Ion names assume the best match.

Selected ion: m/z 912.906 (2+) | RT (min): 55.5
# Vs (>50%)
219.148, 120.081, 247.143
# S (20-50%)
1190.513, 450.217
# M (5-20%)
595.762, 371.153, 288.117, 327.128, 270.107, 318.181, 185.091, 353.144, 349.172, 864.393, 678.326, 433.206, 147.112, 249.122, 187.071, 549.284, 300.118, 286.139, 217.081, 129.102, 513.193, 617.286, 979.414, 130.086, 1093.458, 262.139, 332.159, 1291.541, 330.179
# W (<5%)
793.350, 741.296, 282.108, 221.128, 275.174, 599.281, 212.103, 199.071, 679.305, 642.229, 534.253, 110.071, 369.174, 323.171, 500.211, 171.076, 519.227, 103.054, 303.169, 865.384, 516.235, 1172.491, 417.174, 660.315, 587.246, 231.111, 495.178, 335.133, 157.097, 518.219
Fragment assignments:
147.112 y1
262.139 y2
349.172 y3
450.217 y4
549.284 y5
678.326 y6
793.350 y7
864.393 y8
979.414 y9
1093.458 y10
1190.513 y11
595.762 y11++
1291.541 y12
247.143 b2
318.181 b3
433.206 b4
534.253 b5
129.102 y1-H2O
130.086 y1-NH3
660.315 y6-H2O
1172.491 y11-H2O
587.246 y11-NH3++
516.235 b5-H2O
617.286 b6-H2O
219.148 a2
187.071 int. AD
199.071 int. DT-H2O
212.103 int. PN
217.081 int. DT
270.107 int. ADT-H2O
286.139 int. VAD
288.117 int. ADT
327.128 int. PND
513.193 int. PNDAD
642.229 int. PNDADE
120.081 immonium F
Possible identities:
1. FVADTTPNDADEVTSDK [firm]
PTMs: none | Elemental formula: C76H117N19O33 | Calculated monoisotopic mass: 1823.8061 Da | Share of listed intensity explained: 78% | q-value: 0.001 | Neutral mass: 1823.797 Da | Termini: one end was not made by the enzyme

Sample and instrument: Digestion was done with trypsin. Which instrument and fragmentation? Q Exactive and HCD.